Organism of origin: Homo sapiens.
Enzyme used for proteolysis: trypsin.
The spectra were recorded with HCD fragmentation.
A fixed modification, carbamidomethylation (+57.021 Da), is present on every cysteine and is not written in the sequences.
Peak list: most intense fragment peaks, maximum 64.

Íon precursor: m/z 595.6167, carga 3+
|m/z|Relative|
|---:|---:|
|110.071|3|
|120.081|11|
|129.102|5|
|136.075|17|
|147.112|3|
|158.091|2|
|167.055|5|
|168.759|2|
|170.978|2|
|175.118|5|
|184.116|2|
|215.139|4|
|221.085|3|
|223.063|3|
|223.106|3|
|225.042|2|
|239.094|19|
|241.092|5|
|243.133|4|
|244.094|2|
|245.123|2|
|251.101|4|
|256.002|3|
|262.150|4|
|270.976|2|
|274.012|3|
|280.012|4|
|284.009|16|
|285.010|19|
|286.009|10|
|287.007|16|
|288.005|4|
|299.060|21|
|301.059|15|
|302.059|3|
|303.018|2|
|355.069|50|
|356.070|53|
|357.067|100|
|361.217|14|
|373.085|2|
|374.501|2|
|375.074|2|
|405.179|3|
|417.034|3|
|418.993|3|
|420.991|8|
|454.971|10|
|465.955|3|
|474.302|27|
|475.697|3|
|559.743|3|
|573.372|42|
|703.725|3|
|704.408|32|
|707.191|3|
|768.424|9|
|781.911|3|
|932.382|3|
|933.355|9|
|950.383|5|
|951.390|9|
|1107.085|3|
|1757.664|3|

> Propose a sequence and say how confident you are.
#1 YSVDQENNMMVLVSR (0.99)

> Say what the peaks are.
175.118 is y1; 262.150 is y2; 361.217 is y3; 474.302 is y4; 573.372 is y5; 704.408 is y6; 251.101 is b2; 950.383 is b8; 158.091 is y1-NH3; 245.123 is y2-NH3; 933.355 is b8-NH3; 223.106 is a2; 136.075 is Y immonium

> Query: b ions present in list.
b2 and b8.